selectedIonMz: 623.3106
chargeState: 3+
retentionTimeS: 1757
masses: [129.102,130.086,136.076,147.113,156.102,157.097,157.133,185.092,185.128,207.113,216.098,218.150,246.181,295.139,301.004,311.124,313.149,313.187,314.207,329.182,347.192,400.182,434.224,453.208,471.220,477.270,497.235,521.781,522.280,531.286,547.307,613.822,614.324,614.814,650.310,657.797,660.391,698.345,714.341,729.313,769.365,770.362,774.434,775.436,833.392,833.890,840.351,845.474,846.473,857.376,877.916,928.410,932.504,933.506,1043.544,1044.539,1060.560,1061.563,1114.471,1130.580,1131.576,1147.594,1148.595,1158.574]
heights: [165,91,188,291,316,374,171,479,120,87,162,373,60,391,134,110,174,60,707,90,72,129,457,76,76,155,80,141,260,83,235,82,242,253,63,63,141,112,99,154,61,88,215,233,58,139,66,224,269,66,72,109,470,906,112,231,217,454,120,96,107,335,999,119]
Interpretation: LAQQLK(+72.02)DAAQNEDSHK (low)
Observed mass: 1866.910 Da
Matched peaks: 147.113 = y1; 729.313 = y6; 857.376 = y7; 928.410 = y8; 1114.471 = y10; 657.797 = y11^2+; 714.341 = y12^2+; 877.916 = y15^2+; 185.128 = b2; 313.187 = b3; 129.102 = y1-18; 130.086 = y1-17; 840.351 = y7-17; 769.365 = y13-18^2+; 833.392 = y14-18^2+; 833.890 = y14-17^2+; 157.133 = a2

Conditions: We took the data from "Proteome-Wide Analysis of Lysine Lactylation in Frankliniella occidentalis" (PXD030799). Organism: Frankliniella sp. BIOUG14947-G11. The sample: material: whole insect; extract: anti-lactyllysine immunoaffinity enrichment. The proteins were cleaved with trypsin. Run on Q Exactive HF, fragmented with HCD.